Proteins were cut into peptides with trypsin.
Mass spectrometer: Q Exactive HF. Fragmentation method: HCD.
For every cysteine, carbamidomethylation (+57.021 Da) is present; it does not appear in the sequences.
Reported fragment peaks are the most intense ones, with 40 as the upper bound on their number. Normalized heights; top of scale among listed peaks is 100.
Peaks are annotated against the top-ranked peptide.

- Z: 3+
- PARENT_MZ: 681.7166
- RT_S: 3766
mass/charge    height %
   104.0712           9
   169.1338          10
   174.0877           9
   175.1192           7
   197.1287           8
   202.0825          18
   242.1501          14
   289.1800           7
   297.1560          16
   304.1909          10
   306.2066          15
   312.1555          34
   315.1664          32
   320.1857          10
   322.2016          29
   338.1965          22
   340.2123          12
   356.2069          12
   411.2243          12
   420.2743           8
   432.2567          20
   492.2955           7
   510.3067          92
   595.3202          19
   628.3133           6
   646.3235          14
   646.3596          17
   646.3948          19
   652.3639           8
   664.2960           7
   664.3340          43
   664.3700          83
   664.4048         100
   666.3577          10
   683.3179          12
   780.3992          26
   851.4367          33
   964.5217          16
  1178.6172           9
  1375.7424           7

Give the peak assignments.
312.1555 internal PVD, 851.4367 y8, 315.1664 b3, 780.3992 y7, 432.2567 y4, 595.3202 y5, 202.0825 b2, 297.1560 b3-18, 964.5217 y9, 242.1501 internal LGA, 411.2243 b4-17, 666.3577 y6, 174.0877 a2, 1178.6172 y11, 652.3639 b7-17, 175.1192 y1

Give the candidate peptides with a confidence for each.
NSILGALPVDVIANAYGISR
Confidence in the match: 0.99